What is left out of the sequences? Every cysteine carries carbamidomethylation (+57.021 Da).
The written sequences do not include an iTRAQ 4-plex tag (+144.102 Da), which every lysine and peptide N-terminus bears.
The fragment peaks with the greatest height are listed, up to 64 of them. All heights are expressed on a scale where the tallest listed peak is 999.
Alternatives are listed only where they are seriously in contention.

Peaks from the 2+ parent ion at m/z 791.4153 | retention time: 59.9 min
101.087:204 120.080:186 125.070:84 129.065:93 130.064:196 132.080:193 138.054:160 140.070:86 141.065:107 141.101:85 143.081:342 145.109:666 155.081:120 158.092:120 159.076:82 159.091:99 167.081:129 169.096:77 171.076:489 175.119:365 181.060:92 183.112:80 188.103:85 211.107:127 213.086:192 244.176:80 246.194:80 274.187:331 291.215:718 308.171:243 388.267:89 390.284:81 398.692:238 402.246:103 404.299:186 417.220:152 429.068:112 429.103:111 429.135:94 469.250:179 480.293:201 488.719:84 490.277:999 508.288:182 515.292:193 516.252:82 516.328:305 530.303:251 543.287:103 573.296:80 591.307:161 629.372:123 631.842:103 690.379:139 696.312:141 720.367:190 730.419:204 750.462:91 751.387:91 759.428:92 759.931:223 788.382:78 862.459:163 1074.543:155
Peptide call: YLSPDATVSTEVR
Chance of being right: 99%
Other contenders: -
Formula: C66[13C]3H112N17[15N]O24
Calculated monoisotopic mass: 1580.8168 Da
Precursor mass error: -0.5 ppm
Explained intensity: 34%
Source protein: Adipocyte enhancer-binding protein 1 (AEBP1, Q8IUX7)
Species: Homo sapiens
Neutral mass: 1580.816 Da
Residues whose order the peaks leave open: L2-S3, P4-D5, A6-T7, S9-E11
Labelled peaks: whole tag = 145.109, y1-NH3 = 158.092, y1 = 175.119, y2 = 274.187, b1 = 308.171, a3 = 480.293, b3-H2O = 490.277, b3 = 508.288, y5-H2O = 573.296, y5 = 591.307, y6 = 690.379, b5 = 720.367, y8 = 862.459, y10 = 1074.543

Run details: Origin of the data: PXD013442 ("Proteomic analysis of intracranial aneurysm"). Organism of origin: Homo sapiens. Sample conditions: material: brain vessel tissue; groups in itraq mix: control and three intracranial aneurysm subgroups (pooled). Proteolysis was carried out with trypsin. Instrument: LTQ Orbitrap (fragmentation by HCD).